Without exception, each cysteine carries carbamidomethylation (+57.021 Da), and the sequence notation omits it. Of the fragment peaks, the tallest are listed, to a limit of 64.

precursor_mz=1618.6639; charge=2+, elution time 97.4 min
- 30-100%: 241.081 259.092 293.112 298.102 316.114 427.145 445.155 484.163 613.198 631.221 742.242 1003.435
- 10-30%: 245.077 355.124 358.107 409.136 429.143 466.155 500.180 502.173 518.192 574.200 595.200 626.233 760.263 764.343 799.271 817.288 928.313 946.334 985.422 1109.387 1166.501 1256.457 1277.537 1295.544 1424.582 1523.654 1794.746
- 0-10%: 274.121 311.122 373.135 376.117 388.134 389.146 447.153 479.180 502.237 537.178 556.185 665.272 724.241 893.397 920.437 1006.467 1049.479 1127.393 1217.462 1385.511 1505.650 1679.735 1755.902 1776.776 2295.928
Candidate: EDMAALEKDYEEVGVDSVEGEGEEEGEEY (99%)
Mods: none
Calculated mass: 3235.3034 Da
Precursor error: +3.0 ppm
Bonds covered: 15 of 28
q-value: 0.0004
Neutral mass: 3235.313 Da
Annotated peaks: y2 at 311.12 | y5 at 626.23 | y10 at 1127.39 | y11 at 1256.46 | b2 at 245.08 | b3 at 376.12 | b4 at 447.15 | b5 at 518.19 | b9 at 1003.44 | b10 at 1166.50 | b11 at 1295.54 | b12 at 1424.58 | b13 at 1523.65 | b15 at 1679.74 | b16 at 1794.75 | y2-H2O at 293.11 | y4-H2O at 479.18 | y10-H2O at 1109.39 | b3-H2O at 358.11 | b4-H2O at 429.14 | b5-H2O at 500.18 | b9-H2O at 985.42 | b11-H2O at 1277.54 | b13-H2O at 1505.65 | b16-H2O at 1776.78 | MAA internal at 274.12 | EGE-H2O internal at 298.10 | EGE internal at 316.11 | EGEG internal at 373.14 | EEE internal at 388.13 | DMAA internal at 389.15 | EGEE internal at 445.16 | DYEE internal at 537.18

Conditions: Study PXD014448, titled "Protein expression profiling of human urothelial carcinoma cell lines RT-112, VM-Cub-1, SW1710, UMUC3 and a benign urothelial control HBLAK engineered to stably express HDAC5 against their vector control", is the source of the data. The sample analysed here came from Homo sapiens. Conditions of this sample: strain: UM-UC-3; material: cultured cells; genotype: empty vector control; health: urothelial carcinoma; medium: DMEM GlutaMAX with 10% fetal calf serum. Proteins were proteolysed with trypsin. Spectra were recorded on Q Exactive using HCD fragmentation.